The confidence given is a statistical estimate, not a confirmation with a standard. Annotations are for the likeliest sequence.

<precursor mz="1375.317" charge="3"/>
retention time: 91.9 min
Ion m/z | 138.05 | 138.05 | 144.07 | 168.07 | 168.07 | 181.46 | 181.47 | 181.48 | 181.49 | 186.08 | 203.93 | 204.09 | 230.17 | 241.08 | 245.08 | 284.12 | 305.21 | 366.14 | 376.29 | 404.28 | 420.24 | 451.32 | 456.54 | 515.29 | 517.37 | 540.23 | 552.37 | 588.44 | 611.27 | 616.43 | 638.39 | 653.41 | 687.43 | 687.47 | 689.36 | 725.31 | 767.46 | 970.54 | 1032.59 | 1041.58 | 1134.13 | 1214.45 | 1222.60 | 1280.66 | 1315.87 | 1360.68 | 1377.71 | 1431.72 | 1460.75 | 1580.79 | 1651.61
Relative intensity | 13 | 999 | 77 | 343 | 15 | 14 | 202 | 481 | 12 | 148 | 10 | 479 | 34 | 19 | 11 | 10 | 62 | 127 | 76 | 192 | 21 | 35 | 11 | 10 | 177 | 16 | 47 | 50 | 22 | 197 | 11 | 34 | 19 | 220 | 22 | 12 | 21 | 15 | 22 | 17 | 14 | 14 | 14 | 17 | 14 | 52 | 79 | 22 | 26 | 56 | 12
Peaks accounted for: 451.32 is y1, 552.37 is y2, 653.41 is y3, 767.46 is y4, 1280.66 is y9, 1377.71 is y10, 689.36 is y10(2+), 404.28 is b1, 517.37 is b2, 616.43 is b3, 687.47 is b4, 1360.68 is y10-NH3, 1431.72 is y11-NH3, 376.29 is a1, 588.44 is a3, 138.05 is oxonium HexNAc fragment, 144.07 is oxonium HexNAc fragment, 168.07 is oxonium HexNAc-2H2O, 186.08 is oxonium HexNAc-H2O, 204.09 is oxonium HexNAc, 366.14 is oxonium HexHexNAc, 1032.59 is Y0(2+), 1134.13 is Y1(2+), 540.23 is int PPSEE, 611.27 is int PPSEEA, 305.21 is cleaved tag
Proposed sequence: (+304.21)-VLVAPPSEEANTTK(+304.21) plus an N-glycan near 2060 Da; its composition is open
Match confidence: 0.90

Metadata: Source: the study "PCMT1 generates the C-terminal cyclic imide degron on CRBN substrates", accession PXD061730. Species in the dataset: Homo sapiens and Mus musculus. The sample: run type: fraction series; material: hippocampus; tmt channels: wild type and Crbn knockout mice (4 each); fraction: 4. Cleavage enzyme: trypsin. Instrument: Orbitrap Eclipse, HCD.